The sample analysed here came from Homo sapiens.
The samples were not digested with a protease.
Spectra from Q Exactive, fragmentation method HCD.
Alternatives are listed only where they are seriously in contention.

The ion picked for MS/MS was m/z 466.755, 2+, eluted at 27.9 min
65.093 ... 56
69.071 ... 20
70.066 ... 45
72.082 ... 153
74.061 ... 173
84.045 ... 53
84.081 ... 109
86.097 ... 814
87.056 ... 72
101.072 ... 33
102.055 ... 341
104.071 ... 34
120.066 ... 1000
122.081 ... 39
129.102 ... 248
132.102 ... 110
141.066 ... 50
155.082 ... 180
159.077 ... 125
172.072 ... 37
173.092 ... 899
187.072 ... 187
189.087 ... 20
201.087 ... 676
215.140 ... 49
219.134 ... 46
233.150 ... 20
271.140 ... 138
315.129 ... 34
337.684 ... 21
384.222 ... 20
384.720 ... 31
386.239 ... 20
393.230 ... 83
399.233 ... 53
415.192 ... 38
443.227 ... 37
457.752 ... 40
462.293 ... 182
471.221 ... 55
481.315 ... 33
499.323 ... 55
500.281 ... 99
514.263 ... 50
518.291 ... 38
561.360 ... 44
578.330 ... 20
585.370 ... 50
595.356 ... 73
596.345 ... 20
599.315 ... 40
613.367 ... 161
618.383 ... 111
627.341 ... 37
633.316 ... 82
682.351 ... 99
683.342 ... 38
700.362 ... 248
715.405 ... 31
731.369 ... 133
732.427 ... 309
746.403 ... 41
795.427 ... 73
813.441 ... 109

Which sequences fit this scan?
AENGVKTIT (confidence 0.99)

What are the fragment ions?
  120.07 y1
  233.15 y2
  462.29 y4
  561.36 y5
  618.38 y6
  732.43 y7
  201.09 b2
  315.13 b3
  471.22 b5
  599.32 b6
  700.36 b7
  813.44 b8
  102.06 y1-H2O
  215.14 y2-H2O
  715.41 y7-NH3
  682.35 b7-H2O
  683.34 b7-NH3
  795.43 b8-H2O
  173.09 a2
  443.23 a5
  457.75 precursor-H2O++
  172.07 int(NG)
  271.14 int(NGV)
  386.24 int(GVKT)
  399.23 int(NGVK)
  72.08 imm. V
  74.06 imm. T
  84.05 imm. E-H2O
  84.08 imm. K-NH3
  86.10 imm. L/I
  87.06 imm. N